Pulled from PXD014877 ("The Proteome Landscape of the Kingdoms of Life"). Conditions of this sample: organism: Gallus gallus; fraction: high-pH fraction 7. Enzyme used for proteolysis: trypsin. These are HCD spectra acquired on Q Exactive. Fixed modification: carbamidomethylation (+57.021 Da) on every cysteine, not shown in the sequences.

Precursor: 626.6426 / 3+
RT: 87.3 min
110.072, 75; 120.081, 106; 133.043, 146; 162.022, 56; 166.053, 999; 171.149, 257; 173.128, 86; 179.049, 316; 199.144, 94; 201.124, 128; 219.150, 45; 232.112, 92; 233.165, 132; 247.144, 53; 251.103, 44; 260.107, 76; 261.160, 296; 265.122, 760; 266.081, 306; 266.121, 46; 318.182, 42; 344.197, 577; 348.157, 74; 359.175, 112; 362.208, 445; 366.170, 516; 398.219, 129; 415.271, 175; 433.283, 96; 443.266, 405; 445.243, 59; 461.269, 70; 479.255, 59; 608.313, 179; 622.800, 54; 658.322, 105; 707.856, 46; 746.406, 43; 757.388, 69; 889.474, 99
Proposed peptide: VVCVAQGLGHAHGVGAVSC
Reliability: high
Competing matches: none
Mods: only the fixed ones
Calculated mass: 1876.9036 Da
Error: +1.2 ppm
Cleavages seen: 5 of 18
Measured neutral mass: 1876.906 Da
Termini: one end was not made by the enzyme
Stretches of unproven order: V4-A16
Peak assignments:
110.072, 75 H immonium; 120.081, 106 unknown; 133.043, 146 C(cam) immonium; 162.022, 56 unknown; 166.053, 999 unknown; 171.149, 257 a2; 173.128, 86 unknown; 179.049, 316 y1; 199.144, 94 b2; 201.124, 128 unknown; 219.150, 45 unknown; 232.112, 92 unknown; 233.165, 132 unknown; 247.144, 53 unknown; 251.103, 44 unknown; 260.107, 76 unknown; 261.160, 296 unknown; 265.122, 760 unknown; 266.081, 306 y2; 266.121, 46 unknown; 318.182, 42 unknown; 344.197, 577 unknown; 348.157, 74 unknown; 359.175, 112 b3; 362.208, 445 unknown; 366.170, 516 unknown; 398.219, 129 unknown; 415.271, 175 unknown; 433.283, 96 unknown; 443.266, 405 unknown; 445.243, 59 unknown; 461.269, 70 unknown; 479.255, 59 unknown; 608.313, 179 unknown; 622.800, 54 unknown; 658.322, 105 unknown; 707.856, 46 unknown; 746.406, 43 unknown; 757.388, 69 b16²⁺; 889.474, 99 unknown